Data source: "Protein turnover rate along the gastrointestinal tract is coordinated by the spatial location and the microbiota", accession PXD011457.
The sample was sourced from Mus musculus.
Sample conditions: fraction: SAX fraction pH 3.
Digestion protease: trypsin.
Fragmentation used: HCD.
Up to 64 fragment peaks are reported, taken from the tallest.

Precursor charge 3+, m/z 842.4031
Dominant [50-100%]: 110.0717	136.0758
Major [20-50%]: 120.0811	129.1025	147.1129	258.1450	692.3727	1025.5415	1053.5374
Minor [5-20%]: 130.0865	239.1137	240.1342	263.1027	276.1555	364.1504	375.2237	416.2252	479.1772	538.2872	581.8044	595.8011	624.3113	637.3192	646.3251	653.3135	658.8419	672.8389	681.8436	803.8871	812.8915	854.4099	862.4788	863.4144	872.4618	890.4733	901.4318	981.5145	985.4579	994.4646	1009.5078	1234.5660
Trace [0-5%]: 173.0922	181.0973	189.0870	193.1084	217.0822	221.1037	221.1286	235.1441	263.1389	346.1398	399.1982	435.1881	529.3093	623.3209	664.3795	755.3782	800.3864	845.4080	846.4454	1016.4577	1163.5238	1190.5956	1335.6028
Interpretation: TSARIYPTYHTAFDTFDYVEK
Certainty: 99%
Lower-ranked matches: -
PTMs: none
Formula: C117H165N27O36
Calculated monoisotopic mass: 2524.1911 Da
Share of listed intensity explained: 91%
Bonds covered: 17 of 20
Observed mass: 2524.187 Da
Stretches of unproven order: T1-S2, A3-R4, P7-T8
Peak labels: 110.07 = Imm-H; 120.08 = Imm-F; 129.10 = y1-H2O; 130.09 = y1-NH3; 136.08 = Imm-Y; 147.11 = y1; 173.09 = int TA; 189.09 = b2; 217.08 = int DT; 221.10 = int HT-H2O; 235.14 = int YV-CO; 239.11 = int HT; 258.15 = y2-H2O; 263.10 = int FD; 263.14 = int YV; 276.16 = y2; 346.14 = int FDT-H2O; 364.15 = int FDT; 375.22 = y3; 399.20 = b4-NH3; 416.23 = b4; 435.19 = int TAFD; 479.18 = int DTFD; 529.31 = b5; 538.29 = y4; 595.80 = b10^2; 637.32 = b11-H2O^2; 646.33 = b11^2; 653.31 = y5; 664.38 = a6; 672.84 = b12-H2O^2; 681.84 = b12^2; 692.37 = b6; 755.38 = b13^2; 800.39 = y6; 803.89 = b14-H2O^2; 812.89 = b14^2; 854.41 = b15-H2O^2; 862.48 = a8; 863.41 = b15^2; 872.46 = b8-H2O; 890.47 = b8; 901.43 = y7; 985.46 = b17-H2O^2; 994.46 = b17^2; 1016.46 = y8; 1025.54 = a9; 1053.54 = b9; 1163.52 = y9; 1190.60 = b10; 1234.57 = y10; 1335.60 = y11